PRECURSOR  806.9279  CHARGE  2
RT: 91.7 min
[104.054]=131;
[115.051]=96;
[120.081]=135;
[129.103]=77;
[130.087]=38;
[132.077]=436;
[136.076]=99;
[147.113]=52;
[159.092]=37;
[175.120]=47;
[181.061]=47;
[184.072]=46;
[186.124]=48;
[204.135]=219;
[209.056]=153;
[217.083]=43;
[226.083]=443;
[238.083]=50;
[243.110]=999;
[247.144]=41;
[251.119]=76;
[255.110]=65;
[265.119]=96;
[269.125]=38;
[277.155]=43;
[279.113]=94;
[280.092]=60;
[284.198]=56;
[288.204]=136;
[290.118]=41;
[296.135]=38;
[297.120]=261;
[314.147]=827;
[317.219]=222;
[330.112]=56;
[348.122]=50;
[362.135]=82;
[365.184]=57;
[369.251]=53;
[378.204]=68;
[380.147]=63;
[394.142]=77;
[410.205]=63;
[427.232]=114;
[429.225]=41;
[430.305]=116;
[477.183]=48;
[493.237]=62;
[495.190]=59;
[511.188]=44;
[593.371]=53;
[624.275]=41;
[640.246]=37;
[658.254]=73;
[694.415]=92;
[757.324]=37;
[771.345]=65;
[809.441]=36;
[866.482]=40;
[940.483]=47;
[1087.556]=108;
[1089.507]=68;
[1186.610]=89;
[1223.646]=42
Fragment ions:
147.113: y1
204.135: y2
317.219: y3
430.305: y4
593.371: y5
694.415: y6
809.441: y7
940.483: y8
1087.556: y9
243.110: b2
314.147: b3
427.232: b4
129.103: y1-H2O
130.087: y1-NH3
186.124: y2-H2O
226.083: b2-NH3
296.135: b3-H2O
297.120: b3-NH3
410.205: b4-NH3
217.083: internal DT
247.144: internal VF
265.119: internal TY
277.155: internal YI
284.198: internal ALV
330.112: internal MDT-H2O
348.122: internal MDT
362.135: internal DTY-H2O
378.204: internal TYI
380.147: internal DTY
394.142: internal FMD
495.190: internal FMDT
511.188: internal MDTY
104.054: immonium M
120.081: immonium F
136.076: immonium Y
Candidate: NQALVFMDTYILGK
Estimated confidence: 99%
Runners-up: none in contention
Calculated mass: 1611.8331 Da | Mass error: +5.1 ppm | Intensity explained: 70% | Protein match: DUF3798 domain-containing protein (HMPREF9195_00036, A0AA87NW78) | Location: 384-397 | Measured neutral mass: 1611.841 Da | Order not shown by the fragments: N1-Q2

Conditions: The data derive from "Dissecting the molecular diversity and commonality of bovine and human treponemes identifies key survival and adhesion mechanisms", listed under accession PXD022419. Experimental condition: organism: Treponema sp. T19; material: cell pellet. Protein digestion was performed with trypsin. The mass spectrometer was Q Exactive.